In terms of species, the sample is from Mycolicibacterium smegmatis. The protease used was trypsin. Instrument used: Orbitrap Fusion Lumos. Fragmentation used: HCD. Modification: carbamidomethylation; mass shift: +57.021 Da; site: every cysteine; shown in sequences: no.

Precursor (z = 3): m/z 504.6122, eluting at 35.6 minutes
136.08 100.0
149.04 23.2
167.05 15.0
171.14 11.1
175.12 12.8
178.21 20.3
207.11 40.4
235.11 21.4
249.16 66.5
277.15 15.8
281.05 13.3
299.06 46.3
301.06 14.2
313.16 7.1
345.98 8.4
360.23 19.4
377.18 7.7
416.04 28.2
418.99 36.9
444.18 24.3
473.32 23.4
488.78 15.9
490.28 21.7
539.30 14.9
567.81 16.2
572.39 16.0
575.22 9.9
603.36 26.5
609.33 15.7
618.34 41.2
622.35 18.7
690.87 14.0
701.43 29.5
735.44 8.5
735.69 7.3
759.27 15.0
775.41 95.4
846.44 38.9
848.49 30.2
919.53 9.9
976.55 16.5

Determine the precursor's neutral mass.
Applying (m/z − 1.00728) × 3 yields 1510.815 Da.

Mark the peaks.
136.08	imm. Y
175.12	y_1
249.16	a_2
277.15	b_2
360.23	y_3
377.18	TGAF internal
473.32	y_4
488.78	y_9(2+)
539.30	y_10(2+)
567.81	y_11(2+)
572.39	y_5
609.33	y_12-H2O(2+)
618.34	y_12(2+)
690.87	y_13-H2O(2+)
701.43	y_6
848.49	y_7
919.53	y_8
976.55	y_9

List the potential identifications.
LYTGTGAFEVIGKR
Confidence: 99%
Not ruled out: none
Further peaks fit a co-eluting peptide: YAGDLAFPR, charge 2, m/z 505.26; its peaks: b_2 235.11, y_4 490.28, y_5 603.36, y_7 775.41, y_8 846.44